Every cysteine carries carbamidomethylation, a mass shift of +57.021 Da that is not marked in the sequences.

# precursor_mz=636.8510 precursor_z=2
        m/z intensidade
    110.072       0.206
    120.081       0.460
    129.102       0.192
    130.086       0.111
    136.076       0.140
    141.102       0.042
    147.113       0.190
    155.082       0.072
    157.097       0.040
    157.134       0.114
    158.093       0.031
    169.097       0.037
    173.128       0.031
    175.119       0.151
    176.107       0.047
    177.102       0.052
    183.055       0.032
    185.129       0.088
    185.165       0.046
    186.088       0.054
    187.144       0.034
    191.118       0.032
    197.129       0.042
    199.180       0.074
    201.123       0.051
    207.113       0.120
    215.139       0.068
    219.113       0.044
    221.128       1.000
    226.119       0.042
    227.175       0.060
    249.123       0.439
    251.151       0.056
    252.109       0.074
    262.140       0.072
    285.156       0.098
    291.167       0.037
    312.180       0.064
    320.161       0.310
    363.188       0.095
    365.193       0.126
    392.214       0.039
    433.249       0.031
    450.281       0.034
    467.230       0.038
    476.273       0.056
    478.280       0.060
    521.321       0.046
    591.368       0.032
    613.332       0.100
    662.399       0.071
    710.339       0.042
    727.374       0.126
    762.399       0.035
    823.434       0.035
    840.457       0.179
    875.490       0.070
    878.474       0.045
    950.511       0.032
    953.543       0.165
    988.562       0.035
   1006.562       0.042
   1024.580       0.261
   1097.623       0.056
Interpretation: TFALLNHLTDK
Reliability: 0.99
PTMs: none | Theoretical neutral mass: 1271.6874 Da | Error: +0.0 ppm | Intensity explained: 74% | Cleavages seen: 9 of 10 | Observed mass: 1271.687 Da
Peak identities: 110.072 (Imm-H), 120.081 (Imm-F), 129.102 (y1-H2O), 130.086 (y1-NH3), 147.113 (y1), 157.134 (internal AL-CO), 185.129 (internal AL), 187.144 (internal LT-CO), 191.118 (internal FA-CO), 197.129 (internal LT-H2O), 199.180 (internal LL-CO), 215.139 (internal LT), 219.113 (internal FA), 221.128 (a2), 227.175 (internal LL), 249.123 (b2), 251.151 (internal HL), 252.109 (internal NH), 262.140 (y2), 320.161 (b3), 363.188 (y3), 365.193 (internal LNH), 433.249 (b4), 476.273 (y4), 478.280 (internal LLNH), 613.332 (y5), 727.374 (y6), 823.434 (y7-NH3), 840.457 (y7), 953.543 (y8), 1006.562 (y9-H2O), 1024.580 (y9)

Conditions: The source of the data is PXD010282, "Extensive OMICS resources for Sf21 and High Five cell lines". Organisms in this study: Spodoptera frugiperda and Trichoplusia ni. The sample: strain: Sf21; material: cells; extract: tryptic peptides, high pH reversed-phase prefractionated; method: MaxQuant Andromeda peak list, HCD FTMS. Protease for the digest: trypsin. Peaks come from MaxQuant's processed lists, in which most multiply charged fragments are given as 1+.